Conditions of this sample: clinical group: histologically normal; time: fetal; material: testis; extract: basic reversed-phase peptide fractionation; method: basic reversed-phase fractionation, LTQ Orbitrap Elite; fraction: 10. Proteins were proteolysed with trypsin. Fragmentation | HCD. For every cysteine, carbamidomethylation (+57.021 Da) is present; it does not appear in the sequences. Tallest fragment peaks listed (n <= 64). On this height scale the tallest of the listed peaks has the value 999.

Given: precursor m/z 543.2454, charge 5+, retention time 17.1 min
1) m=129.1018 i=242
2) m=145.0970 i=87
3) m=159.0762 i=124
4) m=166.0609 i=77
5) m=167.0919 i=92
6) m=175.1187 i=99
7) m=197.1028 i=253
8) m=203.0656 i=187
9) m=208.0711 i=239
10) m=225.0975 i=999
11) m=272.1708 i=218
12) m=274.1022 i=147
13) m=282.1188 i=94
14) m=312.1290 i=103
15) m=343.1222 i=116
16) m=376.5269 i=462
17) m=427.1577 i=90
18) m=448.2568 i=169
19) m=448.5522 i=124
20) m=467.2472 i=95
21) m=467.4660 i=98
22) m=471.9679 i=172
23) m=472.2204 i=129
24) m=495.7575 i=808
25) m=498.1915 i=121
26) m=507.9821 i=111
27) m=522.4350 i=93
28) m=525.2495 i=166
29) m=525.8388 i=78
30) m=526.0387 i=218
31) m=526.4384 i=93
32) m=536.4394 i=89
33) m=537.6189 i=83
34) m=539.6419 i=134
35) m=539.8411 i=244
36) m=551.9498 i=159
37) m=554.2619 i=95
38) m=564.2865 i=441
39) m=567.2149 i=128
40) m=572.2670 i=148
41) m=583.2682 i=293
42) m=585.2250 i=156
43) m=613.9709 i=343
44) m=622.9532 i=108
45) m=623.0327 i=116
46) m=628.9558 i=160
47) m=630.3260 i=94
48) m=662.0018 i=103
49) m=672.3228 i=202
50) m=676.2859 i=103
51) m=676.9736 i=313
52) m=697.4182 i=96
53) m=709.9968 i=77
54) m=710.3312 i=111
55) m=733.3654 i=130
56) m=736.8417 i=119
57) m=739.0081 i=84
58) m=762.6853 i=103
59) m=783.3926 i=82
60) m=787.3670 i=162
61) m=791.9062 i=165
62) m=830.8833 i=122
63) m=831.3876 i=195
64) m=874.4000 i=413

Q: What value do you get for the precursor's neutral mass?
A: 2711.191 Da, which is the difference m/z − 1.00728 multiplied by 5.

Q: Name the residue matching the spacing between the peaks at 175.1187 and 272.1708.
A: The interval measures 97.0521 and matches proline (P), residue mass 97.0528.

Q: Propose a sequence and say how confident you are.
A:
#1 SHSDASVGSHSSTESEHGSSSPRFPR 99%

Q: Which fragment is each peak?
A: 175.12: y1 | 272.17: y2 | 467.25: y8 2+ | 495.76: y9 2+ | 564.29: y10 2+ | 376.53: y10 3+ | 672.32: y12 2+ | 448.55: y12 3+ | 736.84: y13 2+ | 787.37: y14 2+ | 525.25: y14 3+ | 830.88: y15 2+ | 554.26: y15 3+ | 874.40: y16 2+ | 583.27: y16 3+ | 628.96: y17 3+ | 676.97: y19 3+ | 710.00: y20 3+ | 739.01: y21 3+ | 762.69: y22 3+ | 525.84: y25 5+ | 225.10: b2 | 312.13: b3 | 427.16: b4 | 498.19: b5 | 585.23: b6 | 567.21: b6-H2O | 197.10: a2 | 539.64: precursor-H2O 5+ | 539.84: precursor-NH3 5+ | 159.08: internal AS | 203.07: internal SD | 274.10: internal SDA | 282.12: internal GSH | 526.04: y25 5+ M+1 | 710.33: y20 3+ M+1 | 831.39: y15 2+ M+1